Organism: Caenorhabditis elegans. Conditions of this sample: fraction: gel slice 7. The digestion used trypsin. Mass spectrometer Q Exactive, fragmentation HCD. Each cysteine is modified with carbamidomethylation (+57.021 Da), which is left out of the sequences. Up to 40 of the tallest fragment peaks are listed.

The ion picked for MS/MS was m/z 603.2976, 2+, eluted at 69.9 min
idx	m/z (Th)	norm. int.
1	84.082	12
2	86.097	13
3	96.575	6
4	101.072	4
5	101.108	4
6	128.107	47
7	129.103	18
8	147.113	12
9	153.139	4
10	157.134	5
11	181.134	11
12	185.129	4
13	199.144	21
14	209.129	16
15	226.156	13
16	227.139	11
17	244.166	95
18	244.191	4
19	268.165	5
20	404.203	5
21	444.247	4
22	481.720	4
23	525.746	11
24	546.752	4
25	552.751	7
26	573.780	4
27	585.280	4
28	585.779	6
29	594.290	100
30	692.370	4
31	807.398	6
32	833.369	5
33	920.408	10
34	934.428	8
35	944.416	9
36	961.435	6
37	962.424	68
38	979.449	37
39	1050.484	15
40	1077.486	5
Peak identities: precursor-H2O²⁺ = 594.290; y2 = 244.166; b8 = 962.424; a1 = 128.107; y8 = 979.449; a2 = 199.144; y1-H2O = 129.103; b2-H2O = 209.129; y9 = 1050.484; y2-H2O = 226.156; imm L/I = 86.097; y1 = 147.113; imm K-NH3 = 84.082; b2 = 227.139; y9²⁺ = 525.746; b8-H2O = 944.416; a8 = 934.428; y6 = 807.398; y8-H2O = 961.435; y6²⁺ = 404.203; imm K = 101.108; b8²⁺ = 481.720; y5 = 692.370
Putative peptide: [Acetyl]-LAGDDRYEPK
Conf.: 80%
Alternative assignments: none found
Neutral mass: 1204.581 Da